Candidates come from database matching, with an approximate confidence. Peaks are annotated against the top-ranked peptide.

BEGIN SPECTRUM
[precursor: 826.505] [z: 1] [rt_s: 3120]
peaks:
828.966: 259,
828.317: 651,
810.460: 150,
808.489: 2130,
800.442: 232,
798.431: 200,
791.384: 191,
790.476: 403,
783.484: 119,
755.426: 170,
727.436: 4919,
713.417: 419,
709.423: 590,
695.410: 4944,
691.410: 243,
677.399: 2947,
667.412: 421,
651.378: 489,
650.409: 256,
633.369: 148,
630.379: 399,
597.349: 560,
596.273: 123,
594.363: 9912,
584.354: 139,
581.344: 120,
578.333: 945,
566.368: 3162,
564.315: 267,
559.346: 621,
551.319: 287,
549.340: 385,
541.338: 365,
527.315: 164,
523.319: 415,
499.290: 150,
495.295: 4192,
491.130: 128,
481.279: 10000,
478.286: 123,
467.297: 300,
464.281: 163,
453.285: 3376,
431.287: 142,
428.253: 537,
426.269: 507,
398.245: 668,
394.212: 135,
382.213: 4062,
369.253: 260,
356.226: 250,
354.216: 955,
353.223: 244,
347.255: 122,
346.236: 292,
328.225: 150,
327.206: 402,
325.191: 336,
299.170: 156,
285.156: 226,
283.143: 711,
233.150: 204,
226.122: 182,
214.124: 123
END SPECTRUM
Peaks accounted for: 233.150 y(2) +TI; 346.236 y(3) +L; 559.346 y(6) +GGV; 630.379 y(7) +A; 727.436 y(8) +P; 325.191 b(4); 382.213 b(5) +G; 481.279 b(6) +V; 594.363 b(7) +L; 695.410 b(8) +T; 328.225 y(3)-H2O; 541.338 y(6)-H2O; 709.423 y(8)-H2O; 677.399 b(8)-H2O; 354.216 a(5); 453.285 a(6); 566.368 a(7); 667.412 a(8); 808.489 precursor-H2O; 226.122 PAG internal; 283.143 PAGG internal; 285.156 AGGV internal; 327.206 GGVL internal; 495.295 PAGGVL internal
Putative peptide: VPAGGVLTI
Match confidence: 99%
Modified residues: none; Matched intensity: 83%; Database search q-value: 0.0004; Observed mass: 825.498 Da; Order not fixed by the main ion series: none

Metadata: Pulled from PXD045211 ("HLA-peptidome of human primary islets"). The sample comes from Homo sapiens. Experimental condition: material: pancreatic islets; clinical group: non-diabetic donor; treatment: none (untreated); extract: HLA class I-bound peptides (W6/32 immunoprecipitation). Enzyme field: none; sample not digested. Spectrometer: timsTOF SCP.